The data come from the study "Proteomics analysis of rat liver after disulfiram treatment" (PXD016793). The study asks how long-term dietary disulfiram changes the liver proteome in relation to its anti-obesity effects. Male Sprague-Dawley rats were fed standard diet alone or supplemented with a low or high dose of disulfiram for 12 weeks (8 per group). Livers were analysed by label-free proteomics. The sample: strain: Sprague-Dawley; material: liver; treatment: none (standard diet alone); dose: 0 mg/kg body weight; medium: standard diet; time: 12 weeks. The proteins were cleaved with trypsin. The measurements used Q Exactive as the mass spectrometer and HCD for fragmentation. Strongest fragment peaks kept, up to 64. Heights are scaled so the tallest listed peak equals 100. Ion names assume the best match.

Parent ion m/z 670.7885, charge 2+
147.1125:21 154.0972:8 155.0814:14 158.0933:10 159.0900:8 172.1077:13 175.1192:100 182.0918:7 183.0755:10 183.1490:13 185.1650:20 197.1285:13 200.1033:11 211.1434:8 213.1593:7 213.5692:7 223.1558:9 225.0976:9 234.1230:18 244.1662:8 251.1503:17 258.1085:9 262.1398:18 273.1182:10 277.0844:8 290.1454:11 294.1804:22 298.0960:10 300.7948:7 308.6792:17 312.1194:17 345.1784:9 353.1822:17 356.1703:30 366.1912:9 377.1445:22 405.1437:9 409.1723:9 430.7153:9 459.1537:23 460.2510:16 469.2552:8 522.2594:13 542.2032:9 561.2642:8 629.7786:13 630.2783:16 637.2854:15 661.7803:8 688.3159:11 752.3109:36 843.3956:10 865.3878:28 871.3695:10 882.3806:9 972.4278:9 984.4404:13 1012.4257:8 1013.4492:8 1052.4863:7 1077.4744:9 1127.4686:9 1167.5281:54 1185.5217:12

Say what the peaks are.
| m/z | ion |
|---|---|
| 147.1125 | y1 |
| 262.1398 | y2 |
| 409.1723 | y3 |
| 522.2594 | y4 |
| 637.2854 | y5 |
| 752.3109 | y6 |
| 865.3878 | y7 |
| 1012.4257 | y8 |
| 200.1033 | b2 |
| 345.1784 | y3-CH4SO |
| 688.3159 | y6-CH4SO |
| 1077.4744 | y9-CH4SO |
| 182.0918 | b2-H2O |
| 183.0755 | b2-NH3 |
| 312.1194 | b3-NH3 |
| 459.1537 | b4-NH3 |
| 172.1077 | a2 |
| 661.7803 | precursor-H2O^2 |

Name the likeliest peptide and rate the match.
QAEM(+15.99)LDDLM(+15.99)DK (99%)

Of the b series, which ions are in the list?
b2.

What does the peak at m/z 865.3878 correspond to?
That peak, m/z 865.3878, is y7: the last 7 residues (LDDLMDK), charge 1+.

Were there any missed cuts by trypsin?
Zero.